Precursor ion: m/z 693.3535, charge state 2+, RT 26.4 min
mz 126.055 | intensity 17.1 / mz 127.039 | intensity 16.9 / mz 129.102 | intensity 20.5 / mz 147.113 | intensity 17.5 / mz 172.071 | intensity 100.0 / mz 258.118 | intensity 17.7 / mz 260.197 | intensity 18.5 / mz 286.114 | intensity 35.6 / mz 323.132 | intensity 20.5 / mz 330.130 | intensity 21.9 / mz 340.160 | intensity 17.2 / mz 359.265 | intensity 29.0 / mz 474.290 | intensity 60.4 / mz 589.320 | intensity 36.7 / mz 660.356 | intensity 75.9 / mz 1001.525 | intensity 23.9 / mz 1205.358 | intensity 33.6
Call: GNNVANGVAN(deam)DVLK [near certain]
Elemental formula: C57H96N18O22
Calculated monoisotopic mass: 1384.6947 Da
Mass error: -1.6 ppm
Share of listed intensity explained: 81%
Bond coverage: 9 of 13
Precursor neutral mass: 1384.692 Da
Order not fixed by the main ion series: G1-N2, A5-V8
Peak annotations:
- 129.102: y1-H2O
- 147.113: y1
- 172.071: b2
- 258.118: a3
- 260.197: y2
- 286.114: b3
- 330.130: internal-N(deam)DV
- 359.265: y3
- 474.290: y4
- 589.320: y5
- 660.356: y6
- 1001.525: y10

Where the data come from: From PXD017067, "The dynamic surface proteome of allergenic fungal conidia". Sample details: material: resting conidia. The protease used was trypsin. Instrument: Q Exactive.